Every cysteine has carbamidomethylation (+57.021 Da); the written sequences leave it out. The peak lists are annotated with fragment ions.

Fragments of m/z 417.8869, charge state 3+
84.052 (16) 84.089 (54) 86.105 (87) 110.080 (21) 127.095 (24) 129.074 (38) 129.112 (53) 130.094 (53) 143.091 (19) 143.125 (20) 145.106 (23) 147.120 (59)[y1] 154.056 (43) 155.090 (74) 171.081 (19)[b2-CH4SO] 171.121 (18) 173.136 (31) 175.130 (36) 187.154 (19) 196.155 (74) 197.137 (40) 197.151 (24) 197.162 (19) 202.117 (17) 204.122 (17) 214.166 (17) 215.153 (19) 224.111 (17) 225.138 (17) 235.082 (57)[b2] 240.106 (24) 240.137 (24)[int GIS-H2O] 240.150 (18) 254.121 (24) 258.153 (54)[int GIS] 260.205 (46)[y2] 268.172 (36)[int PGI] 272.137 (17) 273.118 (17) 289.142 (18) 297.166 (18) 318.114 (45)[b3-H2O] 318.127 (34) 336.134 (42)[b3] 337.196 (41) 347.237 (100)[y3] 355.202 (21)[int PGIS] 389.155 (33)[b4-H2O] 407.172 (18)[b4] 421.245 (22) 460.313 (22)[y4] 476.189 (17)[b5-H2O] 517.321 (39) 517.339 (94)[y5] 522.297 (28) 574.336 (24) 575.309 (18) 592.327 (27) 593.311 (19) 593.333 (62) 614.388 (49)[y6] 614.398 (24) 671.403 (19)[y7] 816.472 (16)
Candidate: SM[Oxidation]TASSGPGISLK
Assignment confidence: 99%
Modifications: oxidation on M2; Calculated monoisotopic mass: 1250.6177 Da; Mass error: +16.9 ppm; Backbone bonds with an ion: 10 of 12; Order not fixed by the main ion series: S1-M2

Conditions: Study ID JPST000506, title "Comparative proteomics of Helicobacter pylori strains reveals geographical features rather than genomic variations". Sample details: organism: Helicobacter pylori. Proteolytic enzyme: trypsin.